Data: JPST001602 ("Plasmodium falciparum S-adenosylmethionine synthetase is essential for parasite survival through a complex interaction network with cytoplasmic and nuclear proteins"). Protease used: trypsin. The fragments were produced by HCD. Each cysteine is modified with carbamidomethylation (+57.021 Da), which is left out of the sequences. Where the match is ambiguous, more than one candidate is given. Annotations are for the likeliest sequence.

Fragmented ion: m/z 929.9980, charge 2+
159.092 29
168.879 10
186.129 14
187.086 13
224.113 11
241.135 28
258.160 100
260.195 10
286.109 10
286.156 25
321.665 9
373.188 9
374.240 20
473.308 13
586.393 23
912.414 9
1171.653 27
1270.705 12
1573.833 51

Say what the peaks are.
260.195: y2+ +LK, 374.240: y3+ +N, 473.308: y4+ +V, 586.393: y5+ +L, 1171.653: y10+, 1573.833: y14+, 286.156: b2+ +WV, 373.188: b3+ +S, 258.160: a2+, 159.092: Imm-W

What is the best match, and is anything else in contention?
WVSSEVDLDEILVNLK (confident)